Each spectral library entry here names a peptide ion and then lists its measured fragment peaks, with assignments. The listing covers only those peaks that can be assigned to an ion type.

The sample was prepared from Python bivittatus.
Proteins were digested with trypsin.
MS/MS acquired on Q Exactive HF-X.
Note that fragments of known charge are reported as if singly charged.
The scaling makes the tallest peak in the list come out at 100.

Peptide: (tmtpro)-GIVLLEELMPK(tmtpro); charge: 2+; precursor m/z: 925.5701
548.373 = 100 = y2; 1850.132 = 47 = parent; 1171.726 = 40 = b8; 1058.642 = 38 = b7; 687.473 = 34 = b4; 574.389 = 30 = b3; 475.320 = 24 = b2; 800.557 = 24 = b5; 929.599 = 19 = b6; 679.413 = 19 = y3
1302.767 = 19 = b9; 451.320 = 11 = y1; 362.236 = 11 = b1; 305.214 = 8 = cleaved tag; 1050.582 = 7 = y6; 447.325 = 7 = a2; 792.497 = 7 = y4; 1163.667 = 6 = y7; 921.541 = 6 = y5; 1276.749 = 5 = y8
1143.729 = 3 = a8; 1030.645 = 3 = a7; 1375.820 = 3 = y9; 903.528 = 3 = y5-H2O; 546.393 = 3 = a3; 659.478 = 2 = a4; 372.177 = 2 = int. LEE; 1274.772 = 2 = a9; 901.604 = 2 = a6; 243.134 = 2 = int. LE
772.559 = 1 = a5; 1032.569 = 1 = y6-H2O; 485.261 = 1 = int. LLEE; 259.093 = 1 = int. EE
Estimated confidence: very strong

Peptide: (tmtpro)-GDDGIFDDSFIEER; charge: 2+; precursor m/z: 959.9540
780.388 = 100 = y6; 175.119 = 41 = y1; 304.161 = 41 = y2; 592.289 = 37 = b3; 895.414 = 27 = y7; 762.395 = 22 = b5; 1139.515 = 20 = b8; 1024.489 = 17 = b7; 120.081 = 17 = F immonium; 477.262 = 16 = b2
305.214 = 11 = cleaved tag; 909.463 = 10 = b6; 649.310 = 10 = b4; 734.400 = 9 = a5; 1226.551 = 7 = b9; 1010.442 = 7 = y8; 158.092 = 6 = y1-NH3; 362.236 = 6 = b1; 433.204 = 6 = y3; 1208.539 = 5 = b9-H2O
287.135 = 5 = y2-NH3; 546.289 = 5 = y4; 693.357 = 5 = y5; 112.087 = 3 = R-NH3 immonium; 416.178 = 2 = y3-NH3
Estimated confidence: very strong